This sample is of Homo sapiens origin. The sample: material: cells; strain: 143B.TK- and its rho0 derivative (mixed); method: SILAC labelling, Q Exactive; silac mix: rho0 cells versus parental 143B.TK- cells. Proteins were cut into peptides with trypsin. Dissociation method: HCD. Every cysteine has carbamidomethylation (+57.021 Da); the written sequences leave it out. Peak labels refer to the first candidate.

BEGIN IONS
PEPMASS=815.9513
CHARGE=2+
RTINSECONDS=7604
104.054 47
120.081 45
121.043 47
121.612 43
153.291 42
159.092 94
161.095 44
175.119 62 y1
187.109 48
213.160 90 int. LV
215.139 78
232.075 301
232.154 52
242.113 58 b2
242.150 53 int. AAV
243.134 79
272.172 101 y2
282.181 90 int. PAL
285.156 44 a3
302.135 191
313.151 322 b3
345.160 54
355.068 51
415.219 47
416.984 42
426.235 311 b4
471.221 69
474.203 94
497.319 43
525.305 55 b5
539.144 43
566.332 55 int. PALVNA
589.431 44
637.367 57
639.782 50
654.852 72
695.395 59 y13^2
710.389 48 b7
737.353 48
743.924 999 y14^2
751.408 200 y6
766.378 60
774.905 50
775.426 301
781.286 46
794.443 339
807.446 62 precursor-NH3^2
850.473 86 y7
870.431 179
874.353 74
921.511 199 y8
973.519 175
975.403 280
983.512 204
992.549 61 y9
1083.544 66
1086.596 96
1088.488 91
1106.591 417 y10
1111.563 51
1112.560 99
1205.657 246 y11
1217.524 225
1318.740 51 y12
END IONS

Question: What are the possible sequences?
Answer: (+43.01)-TPALVNAAVTYSKPR
How sure: confident

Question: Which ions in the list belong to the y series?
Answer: y1, y2, y6, y7, y8, y9, y10, y11, y12, y13 and y14.

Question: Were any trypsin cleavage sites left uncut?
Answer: Missed sites: 0.